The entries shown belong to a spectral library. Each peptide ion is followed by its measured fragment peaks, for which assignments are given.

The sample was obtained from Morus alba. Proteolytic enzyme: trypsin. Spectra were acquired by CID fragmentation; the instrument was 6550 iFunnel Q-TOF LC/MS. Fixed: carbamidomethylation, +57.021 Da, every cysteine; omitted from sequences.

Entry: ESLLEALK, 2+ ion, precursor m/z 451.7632
57.068   6, 72.082   5, 74.059   7, 84.043   2 <immonium E-18>
84.079   6, 86.095   100 <immonium L/I>, 88.037   7, 89.056   2
102.055   9 <a1>, 110.070   8, 111.045   3, 126.053   6
129.101   4 <y1-18>, 137.078   3, 147.112   25 <y1>, 154.049   4
157.131   8, 163.106   4, 163.132   3, 193.080   5
196.166   2, 198.047   3, 199.070   2 <b2-18>, 199.179   16
210.025   3, 217.081   9 <b2>, 235.020   3, 235.110   2
242.190   6, 243.130   5 <internal-LE>, 260.200   13, 272.139   2
273.019   5, 278.917   2, 284.156   3, 287.182   4 <y5^2+>
290.609   4, 294.145   8, 298.185   4, 298.951   8
306.176   2, 317.193   7, 322.172   3, 331.232   31 <y3>
334.709   3, 343.724   6 <y6^2+>, 344.166   3, 345.213   3
356.230   4, 371.206   2, 377.226   3, 397.242   6
402.166   3, 406.697   6, 407.221   2, 413.228   3
425.232   11, 435.292   2, 440.424   3, 440.920   3
442.727   7, 443.268   7, 444.265   3, 460.277   44 <y4>
461.240   6, 461.274   10, 461.762   3, 498.350   3
506.895   2, 514.228   5, 520.557   2, 525.298   7
534.825   3, 538.776   7, 543.279   9, 554.281   8 <b5-18>
565.753   6, 571.290   2, 573.357   24 <y5>, 579.505   2
599.394   2, 599.831   7, 614.373   2, 620.312   2
625.325   11, 626.304   3, 631.765   3, 659.295   2
676.374   2, 686.445   9 <y6>, 689.361   3, 717.421   2
738.400   3 <b7-18>, 748.112   3, 774.471   4, 775.503   3
781.872   2, 816.454   2, 819.334   3, 878.537   2
Reliability: 99%